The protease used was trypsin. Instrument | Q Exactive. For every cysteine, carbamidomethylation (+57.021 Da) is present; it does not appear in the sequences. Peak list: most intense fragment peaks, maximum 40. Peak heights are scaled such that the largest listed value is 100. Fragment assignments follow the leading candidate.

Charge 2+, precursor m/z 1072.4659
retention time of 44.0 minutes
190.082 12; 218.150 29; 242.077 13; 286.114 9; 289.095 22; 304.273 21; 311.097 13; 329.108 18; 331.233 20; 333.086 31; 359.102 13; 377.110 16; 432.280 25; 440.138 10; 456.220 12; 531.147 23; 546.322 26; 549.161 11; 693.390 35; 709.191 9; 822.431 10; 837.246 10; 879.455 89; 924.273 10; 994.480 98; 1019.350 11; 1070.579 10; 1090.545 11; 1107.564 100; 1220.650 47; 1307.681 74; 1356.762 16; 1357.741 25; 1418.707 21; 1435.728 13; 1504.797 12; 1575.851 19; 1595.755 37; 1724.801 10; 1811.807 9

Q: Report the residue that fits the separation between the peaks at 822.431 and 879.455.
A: The residue mass of glycine (G) is 57.021, which matches the gap of 57.024.

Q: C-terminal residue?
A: Lysine [K].

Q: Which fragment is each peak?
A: 218.150 -> y2 | 331.233 -> y3 | 432.280 -> y4 | 546.322 -> y5 | 693.390 -> y6 | 822.431 -> y7 | 879.455 -> y8 | 994.480 -> y9 | 1107.564 -> y10 | 1220.650 -> y11 | 1307.681 -> y12 | 1435.728 -> y13 | 1595.755 -> y14 | 1724.801 -> y15 | 333.086 -> b3 | 549.161 -> b5 | 709.191 -> b6 | 837.246 -> b7 | 924.273 -> b8 | 1090.545 -> y10-NH3 | 1418.707 -> y13-NH3 | 531.147 -> b5-H2O | 1019.350 -> b9-H2O | 289.095 -> int CQ | 359.102 -> int CSE-H2O | 377.110 -> int CSE

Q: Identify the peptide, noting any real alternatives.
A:
1. DGCSECQSLLDGEFNTLAK, 99%

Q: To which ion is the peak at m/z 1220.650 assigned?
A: The peak at m/z 1220.650 belongs to y11, i.e. the last 11 residues (LLDGEFNTLAK), charge 1+.

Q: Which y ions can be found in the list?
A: y2, y3, y4, y5, y6, y7, y8, y9, y10, y11, y12, y13, y14 and y15.